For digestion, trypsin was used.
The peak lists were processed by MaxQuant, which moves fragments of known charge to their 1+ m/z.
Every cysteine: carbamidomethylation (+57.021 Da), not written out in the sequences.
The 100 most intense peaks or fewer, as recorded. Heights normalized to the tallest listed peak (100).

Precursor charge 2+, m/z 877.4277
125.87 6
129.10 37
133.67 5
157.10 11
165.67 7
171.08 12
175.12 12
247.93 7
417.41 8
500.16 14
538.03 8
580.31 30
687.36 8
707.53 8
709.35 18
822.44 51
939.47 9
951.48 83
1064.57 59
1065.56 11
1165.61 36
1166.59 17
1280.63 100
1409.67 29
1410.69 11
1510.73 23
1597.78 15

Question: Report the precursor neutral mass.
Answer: Result 1752.841 Da; calc: (m/z − 1.00728) × 2.

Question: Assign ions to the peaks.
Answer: 175.12 y1, 580.31 y4, 709.35 y5, 822.44 y6, 951.48 y7, 1064.57 y8, 1165.61 y9, 1280.63 y10, 1409.67 y11, 1510.73 y12, 1597.78 y13, 157.10 b2, 129.10 a2

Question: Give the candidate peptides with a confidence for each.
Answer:
#1 GVSTEDTLEIEYLER	99%

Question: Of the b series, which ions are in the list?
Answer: b2.

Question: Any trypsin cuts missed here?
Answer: No missed cleavages.

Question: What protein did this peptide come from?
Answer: Ribosome biogenesis protein WDR12 homolog (LOC113498561, A0A7E5W1M2, Trichoplusia ni), residues 81 to 95.

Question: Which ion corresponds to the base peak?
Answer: m/z 1280.63 is identified as y10, representing the last 10 residues (DTLEIEYLER), charge 1+.